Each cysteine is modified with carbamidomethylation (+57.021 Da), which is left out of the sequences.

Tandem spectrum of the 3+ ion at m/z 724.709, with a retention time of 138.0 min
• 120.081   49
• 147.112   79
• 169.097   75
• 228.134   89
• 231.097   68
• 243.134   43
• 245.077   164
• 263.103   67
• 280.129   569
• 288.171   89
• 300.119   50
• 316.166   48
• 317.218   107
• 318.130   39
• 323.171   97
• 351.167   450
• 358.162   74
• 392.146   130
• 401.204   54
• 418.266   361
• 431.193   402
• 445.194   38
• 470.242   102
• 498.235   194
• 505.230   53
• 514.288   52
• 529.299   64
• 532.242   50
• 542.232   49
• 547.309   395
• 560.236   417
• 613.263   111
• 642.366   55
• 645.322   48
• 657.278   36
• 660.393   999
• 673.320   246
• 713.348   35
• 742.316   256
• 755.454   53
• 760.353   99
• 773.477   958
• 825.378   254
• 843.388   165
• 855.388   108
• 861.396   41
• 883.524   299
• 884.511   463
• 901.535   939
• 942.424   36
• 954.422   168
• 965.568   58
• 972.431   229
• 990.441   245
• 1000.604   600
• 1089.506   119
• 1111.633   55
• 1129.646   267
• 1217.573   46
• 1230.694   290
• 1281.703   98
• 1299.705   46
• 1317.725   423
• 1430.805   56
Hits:
1) [-17.0265]-QAPAFDELSTEVQILETGIK (0.99)
Modifications: cyclisation to pyroglutamate on the N-terminus | Chemical formula: C97H154N22O34 | Theoretical neutral mass: 2171.0998 Da | Share of listed intensity explained: 82% | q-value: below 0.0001 | Protein: ATP synthase subunit beta (atpD, P63679) | Residues: 118-137 | Neutral mass: 2171.105 Da
Assignments:
660.393  y6
773.477  y7
901.535  y8
1000.604  y9
280.129  b3
884.511  y8-NH3
351.167  b4
1317.725  y12
560.236  int(PAFDE)
431.193  int(PAFD)
547.309  y5
418.266  y4
883.524  y8-H2O
1230.694  y11
1129.646  y10
673.320  int(PAFDEL)
498.235  b5
245.077  int(DE)
392.146  int(FDE)
613.263  b6
855.388  b8
317.218  y3
470.242  a5
323.171  a4
228.134  int(VQ)
147.112  y1
169.097  int(AP)
358.162  int(DEL)
231.097  int(TE)
263.103  b3-NH3
529.299  y5-H2O
1430.805  y13
1111.633  y10-H2O
401.204  int(LETG)
505.230  int(FDEL)
300.119  int(STE-H2O)
120.081  immonium F
316.166  int(PAF)
1299.705  y12-H2O
243.134  int(EL)
318.130  int(STE)
445.194  int(DELS)
942.424  b9

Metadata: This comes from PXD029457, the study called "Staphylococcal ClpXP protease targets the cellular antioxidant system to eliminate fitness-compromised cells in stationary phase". In terms of species, the sample is from Staphylococcus aureus. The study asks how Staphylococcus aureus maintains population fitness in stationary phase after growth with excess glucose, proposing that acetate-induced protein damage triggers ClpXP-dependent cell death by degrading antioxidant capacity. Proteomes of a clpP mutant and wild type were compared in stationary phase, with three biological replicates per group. Proteins were cut into peptides with trypsin. What were the spectra measured on? Orbitrap Fusion Lumos.